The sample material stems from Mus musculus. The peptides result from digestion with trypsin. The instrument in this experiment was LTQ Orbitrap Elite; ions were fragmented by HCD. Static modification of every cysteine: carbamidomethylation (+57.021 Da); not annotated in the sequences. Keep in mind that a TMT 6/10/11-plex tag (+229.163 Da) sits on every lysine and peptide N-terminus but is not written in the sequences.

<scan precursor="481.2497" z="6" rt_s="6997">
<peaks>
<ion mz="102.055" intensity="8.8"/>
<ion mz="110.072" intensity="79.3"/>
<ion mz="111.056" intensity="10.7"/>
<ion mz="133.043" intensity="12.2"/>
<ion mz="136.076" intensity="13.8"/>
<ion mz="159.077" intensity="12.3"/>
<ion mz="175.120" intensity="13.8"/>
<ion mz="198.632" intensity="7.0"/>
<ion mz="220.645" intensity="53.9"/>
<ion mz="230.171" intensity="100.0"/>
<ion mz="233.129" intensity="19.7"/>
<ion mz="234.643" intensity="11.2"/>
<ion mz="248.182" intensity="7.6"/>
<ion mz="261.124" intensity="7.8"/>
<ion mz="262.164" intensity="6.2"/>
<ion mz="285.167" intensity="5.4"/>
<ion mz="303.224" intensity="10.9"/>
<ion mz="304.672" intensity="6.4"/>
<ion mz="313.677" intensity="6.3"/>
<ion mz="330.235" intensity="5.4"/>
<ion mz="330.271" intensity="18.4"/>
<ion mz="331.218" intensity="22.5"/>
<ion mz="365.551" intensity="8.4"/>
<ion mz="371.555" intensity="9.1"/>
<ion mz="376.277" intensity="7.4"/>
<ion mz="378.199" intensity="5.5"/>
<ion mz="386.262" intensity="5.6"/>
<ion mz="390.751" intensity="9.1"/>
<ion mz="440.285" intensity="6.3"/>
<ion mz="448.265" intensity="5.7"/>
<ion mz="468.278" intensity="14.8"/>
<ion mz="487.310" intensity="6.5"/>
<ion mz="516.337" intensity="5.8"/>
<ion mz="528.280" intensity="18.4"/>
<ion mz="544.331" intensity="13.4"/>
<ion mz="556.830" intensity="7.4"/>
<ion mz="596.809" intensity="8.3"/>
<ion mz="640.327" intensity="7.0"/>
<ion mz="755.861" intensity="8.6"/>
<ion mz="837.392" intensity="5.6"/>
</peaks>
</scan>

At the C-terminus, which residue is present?
The residue is arginine (R).

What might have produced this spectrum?
1. THTGEKPYACSHCDKTFR | 99%

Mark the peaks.
102.06 -> imm(E), 110.07 -> imm(H), 133.04 -> imm(C(cam)), 136.08 -> imm(Y), 159.08 -> TG internal, 175.12 -> y1, 230.17 -> cleaved tag, 233.13 -> PY-CO internal, 234.64 -> b2^2+, 261.12 -> PY internal, 285.17 -> b3^2+, 303.22 -> a1, 304.67 -> b4-H2O^2+, 313.68 -> b4^2+, 331.22 -> b1, 371.56 -> b6^3+, 378.20 -> b5^2+, 390.75 -> y4^2+, 440.29 -> a2, 448.27 -> y5^2+, 468.28 -> b2, 487.31 -> EK internal, 528.28 -> y6^2+, 544.33 -> GEK internal, 556.83 -> b6^2+, 596.81 -> y7^2+, 640.33 -> y8^2+, 755.86 -> y10^2+, 837.39 -> y11^2+

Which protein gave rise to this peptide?
Transcriptional repressor CTCF (Ctcf, Q61164), residues 516 to 533.

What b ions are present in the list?
b1, b2, b3, b4, b5 and b6.